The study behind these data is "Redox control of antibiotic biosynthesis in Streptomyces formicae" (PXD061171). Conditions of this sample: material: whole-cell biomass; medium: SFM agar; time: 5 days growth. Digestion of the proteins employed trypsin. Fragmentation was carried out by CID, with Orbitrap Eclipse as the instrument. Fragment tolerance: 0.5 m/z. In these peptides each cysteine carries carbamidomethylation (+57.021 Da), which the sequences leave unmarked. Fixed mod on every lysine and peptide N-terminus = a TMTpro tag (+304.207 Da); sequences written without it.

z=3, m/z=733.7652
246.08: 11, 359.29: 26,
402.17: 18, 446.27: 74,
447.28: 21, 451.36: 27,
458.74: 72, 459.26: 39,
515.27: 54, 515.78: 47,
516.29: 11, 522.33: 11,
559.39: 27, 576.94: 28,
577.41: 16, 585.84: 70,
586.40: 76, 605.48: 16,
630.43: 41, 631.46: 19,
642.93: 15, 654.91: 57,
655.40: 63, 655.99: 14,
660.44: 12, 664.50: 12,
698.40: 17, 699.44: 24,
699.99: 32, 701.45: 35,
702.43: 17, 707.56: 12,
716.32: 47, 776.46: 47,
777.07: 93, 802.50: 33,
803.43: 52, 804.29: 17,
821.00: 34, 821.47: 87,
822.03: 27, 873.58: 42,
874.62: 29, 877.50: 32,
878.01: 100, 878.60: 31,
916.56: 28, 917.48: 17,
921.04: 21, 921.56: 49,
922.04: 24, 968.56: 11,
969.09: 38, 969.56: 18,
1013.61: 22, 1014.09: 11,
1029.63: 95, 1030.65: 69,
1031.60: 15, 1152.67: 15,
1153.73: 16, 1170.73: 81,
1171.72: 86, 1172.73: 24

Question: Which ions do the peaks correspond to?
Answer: 246.08 [y2]; 359.29 [y3]; 446.27 [y4]; 559.39 [y5]; 630.43 [y6]; 701.45 [y7]; 802.50 [y8]; 873.58 [y9]; 1170.73 [y12]; 585.84 [y12(2+)]; 803.43 [b5]; 916.56 [b6]; 1029.63 [b7]; 821.00 [b14(2+)]; 877.50 [b15(2+)]; 921.04 [b16(2+)]; 1152.67 [y12-H2O]; 576.94 [y12-H2O(2+)]; 605.48 [b9-H2O(2+)]; 654.91 [b10-H2O(2+)]; 776.46 [b13-H2O(2+)]; 968.56 [b17-H2O(2+)]; 447.28 [y4 iso1]; 631.46 [y6 iso1]; 702.43 [y7 iso1]; 804.29 [b5 iso1]; 874.62 [y9 iso1]; 917.48 [b6 iso1]; 1030.65 [b7 iso1]

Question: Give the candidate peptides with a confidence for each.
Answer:
1) GASPWLLPTVATAALSLAR, 99%

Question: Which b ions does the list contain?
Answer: b5, b6, b7, b14, b15 and b16.

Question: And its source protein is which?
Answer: Phosphatidylserine decarboxylase proenzyme (psd, A0A291QJ23), residues 21 to 39.